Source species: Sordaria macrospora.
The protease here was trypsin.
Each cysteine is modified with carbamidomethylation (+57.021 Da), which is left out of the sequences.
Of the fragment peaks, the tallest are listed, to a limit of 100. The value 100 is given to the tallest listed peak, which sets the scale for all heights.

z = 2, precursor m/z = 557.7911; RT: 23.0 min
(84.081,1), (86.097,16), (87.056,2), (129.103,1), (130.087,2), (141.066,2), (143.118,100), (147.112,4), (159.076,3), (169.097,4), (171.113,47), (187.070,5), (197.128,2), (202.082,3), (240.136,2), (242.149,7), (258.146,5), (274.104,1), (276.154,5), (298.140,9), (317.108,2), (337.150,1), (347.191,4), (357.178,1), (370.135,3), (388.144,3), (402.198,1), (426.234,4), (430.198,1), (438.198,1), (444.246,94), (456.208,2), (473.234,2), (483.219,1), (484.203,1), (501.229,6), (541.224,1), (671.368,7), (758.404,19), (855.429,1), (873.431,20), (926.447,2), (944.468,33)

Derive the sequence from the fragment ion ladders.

With m/z 557.7911 and charge 2+, the precursor has a neutral mass of 1113.568 Da.

We read the y series from the C-terminus, starting from water plus a proton (19.018):
y1 147.112: +128.094 = K
y2 276.154: +129.042 = E
y3 347.191: +71.037 = A
y4 444.246: +97.055 = P
y6 671.368: +227.122 = tentatively A + R, or L/I + N, or Q + V, order unknown
y7 758.404: +87.036 = S
y8 873.431: +115.027 = D
y9 944.468: +71.037 = A
From the final y ion to the full peptide (MH+): 170.11 = tentatively A + V, or G + L/I, order unknown

b series (read from the N-terminus; start 1.007, a proton):
b2 171.113: +170.106 = tentatively A + V, or G + L/I, order unknown
b3 242.149: +71.036 = A
b4 357.178: +115.029 = D

Sequence with mass gaps: [170.106]ADS[227.122]PAEK.

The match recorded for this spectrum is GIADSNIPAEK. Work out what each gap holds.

170.106 Da is GI, whose residues add up to 170.106.
227.122 Da is NI, whose residues add up to 227.127.
The whole peptide comes to 1113.567 Da, against 1113.568 measured.

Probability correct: 0.99
Labelled peaks: 143.118 = a2; 444.246 = y4; 171.113 = b2; 944.468 = y9; 873.431 = y8; 758.404 = y7; 86.097 = immonium L/I; 298.140 = int(PAE); 671.368 = y6; 242.149 = b3; 258.146 = y2-18; 276.154 = y2; 187.070 = int(AD); 147.112 = y1; 426.234 = y4-18; 347.191 = y3; 169.097 = int(PA); 388.144 = int(ADSN); 202.082 = int(SN); 159.076 = int(AD-28); 317.108 = int(DSN); 130.087 = y1-17; 87.056 = immonium N; 926.447 = y9-18; 357.178 = b4; 541.224 = b6-17; 84.081 = immonium K-17; 129.103 = y1-18; 855.429 = y8-18; 274.104 = int(ADS)